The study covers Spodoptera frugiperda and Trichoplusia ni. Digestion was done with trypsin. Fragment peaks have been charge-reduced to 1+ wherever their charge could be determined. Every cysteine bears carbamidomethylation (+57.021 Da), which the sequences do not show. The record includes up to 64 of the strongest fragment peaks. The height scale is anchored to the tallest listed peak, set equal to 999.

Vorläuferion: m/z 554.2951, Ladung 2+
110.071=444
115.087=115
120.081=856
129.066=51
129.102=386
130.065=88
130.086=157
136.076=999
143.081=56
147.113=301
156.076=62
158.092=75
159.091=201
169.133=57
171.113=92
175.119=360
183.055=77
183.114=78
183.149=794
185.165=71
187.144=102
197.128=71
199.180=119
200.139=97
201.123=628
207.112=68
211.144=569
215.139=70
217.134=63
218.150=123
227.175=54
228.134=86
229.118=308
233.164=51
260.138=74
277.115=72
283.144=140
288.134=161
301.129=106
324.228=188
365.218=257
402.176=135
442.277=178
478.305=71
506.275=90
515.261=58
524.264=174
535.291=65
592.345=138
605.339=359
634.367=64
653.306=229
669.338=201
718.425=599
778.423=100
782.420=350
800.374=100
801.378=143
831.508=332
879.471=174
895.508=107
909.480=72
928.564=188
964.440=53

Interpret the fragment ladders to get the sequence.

The precursor ion (m/z 554.2951, charge 2+) has a neutral mass of 1106.576 Da.

Reading the y ions from the C-terminus, with water plus a proton (19.018) as the start:
y1 147.113: +128.095 = K
y2 218.150: +71.037 = A
y3 365.218: +147.068 = F
y4 478.305: +113.087 = L/I
y5 592.345: +114.040 = N
y6 778.423: +186.078 = W
y7 879.471: +101.048 = T
How far from the last y ion to MH+? 228.11 = possibly D + L/I, or E + V, or M + P (order not shown)

Putting the steps together: [gap 228.11]TWNLFAK. This is not a full sequence. L stands for leucine or isoleucine, which have the same mass.

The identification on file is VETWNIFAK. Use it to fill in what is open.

228.11: VE, 228.111 by calculation
Its calculated mass is 1106.576 Da, and the precursor gives 1106.576.

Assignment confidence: very high
Fragment assignments:
- 147.113: y1
- 218.150: y2
- 365.218: y3
- 478.305: y4
- 592.345: y5
- 778.423: y6
- 879.471: y7
- 229.118: b2
- 129.102: y1-H2O
- 130.086: y1-NH3
- 200.139: y2-H2O
- 201.123: a2
- 402.176: int TWN
- 515.261: int TWNI
- 120.081: immonium F
- 159.091: immonium W